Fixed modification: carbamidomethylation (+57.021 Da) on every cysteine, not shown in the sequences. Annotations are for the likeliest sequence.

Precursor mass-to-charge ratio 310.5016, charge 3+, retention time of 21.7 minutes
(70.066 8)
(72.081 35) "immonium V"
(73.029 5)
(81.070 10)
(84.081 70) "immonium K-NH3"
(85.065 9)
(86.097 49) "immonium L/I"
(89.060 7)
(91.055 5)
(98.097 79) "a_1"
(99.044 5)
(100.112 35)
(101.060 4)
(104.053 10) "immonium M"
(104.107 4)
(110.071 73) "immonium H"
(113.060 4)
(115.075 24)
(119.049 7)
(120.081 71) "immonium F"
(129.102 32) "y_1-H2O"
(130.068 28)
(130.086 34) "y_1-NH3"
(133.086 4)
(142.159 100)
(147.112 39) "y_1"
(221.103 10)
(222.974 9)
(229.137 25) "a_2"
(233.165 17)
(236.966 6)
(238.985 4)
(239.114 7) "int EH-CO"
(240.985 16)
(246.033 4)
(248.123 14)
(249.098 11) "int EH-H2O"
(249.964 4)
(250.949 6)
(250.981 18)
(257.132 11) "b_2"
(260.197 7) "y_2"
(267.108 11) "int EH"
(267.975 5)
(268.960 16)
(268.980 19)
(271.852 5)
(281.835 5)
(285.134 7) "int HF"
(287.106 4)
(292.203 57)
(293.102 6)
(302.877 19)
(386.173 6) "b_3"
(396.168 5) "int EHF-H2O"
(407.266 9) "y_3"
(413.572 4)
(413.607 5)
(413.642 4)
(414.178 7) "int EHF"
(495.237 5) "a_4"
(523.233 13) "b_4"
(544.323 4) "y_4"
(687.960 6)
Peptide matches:
1. [Delta:H(2)C(2)]-VMEHFIK (0.70)
Neutral mass: 928.483 Da

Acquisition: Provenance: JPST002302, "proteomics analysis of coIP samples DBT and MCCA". The sample was sourced from Mus musculus. Sample details: genotype: wild type; treatment: IgG control pull-down. The enzyme used for digestion was trypsin. Instrument = Q Exactive; fragmentation = HCD.